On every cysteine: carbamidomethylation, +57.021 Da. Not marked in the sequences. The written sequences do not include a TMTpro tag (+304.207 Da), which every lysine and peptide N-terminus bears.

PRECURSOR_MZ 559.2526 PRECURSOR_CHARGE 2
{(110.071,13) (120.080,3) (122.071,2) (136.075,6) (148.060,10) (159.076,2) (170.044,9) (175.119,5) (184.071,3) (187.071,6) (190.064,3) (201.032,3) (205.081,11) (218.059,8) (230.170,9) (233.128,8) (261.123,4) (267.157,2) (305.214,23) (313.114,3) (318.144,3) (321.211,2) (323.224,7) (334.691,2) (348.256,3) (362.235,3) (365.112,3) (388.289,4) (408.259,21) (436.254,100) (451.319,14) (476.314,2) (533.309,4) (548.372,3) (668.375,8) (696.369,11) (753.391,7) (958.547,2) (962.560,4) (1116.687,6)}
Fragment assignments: 148.060 y1, 205.081 y2, 365.112 y3, 436.254 b1, 533.309 b2, 696.369 b3, 753.391 b4, 187.071 y2-H2O, 408.259 a1, 668.375 a3, 190.064 internal GC-CO, 218.059 internal GC, 233.128 internal PY-CO, 261.123 internal PY, 318.144 internal PYG, 136.075 immonium Y, 305.214 intact tag
Peptide matches:
1. MPYGCGE	very strong
Modified residues: only the fixed ones | Molecular formula: C41[13C]7H73N9[15N]2O15S2 | Calculated mass: 1116.4905 Da | Explained intensity: 68% | Peptide ends: one end was not made by the enzyme

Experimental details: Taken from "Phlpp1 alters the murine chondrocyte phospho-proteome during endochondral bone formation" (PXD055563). Species of origin: Mus musculus. The sample: material: chondrocytes; extract: total protein (unenriched); fraction: 10. Proteins were subjected to digestion with trypsin. Instrument | Orbitrap Fusion Lumos.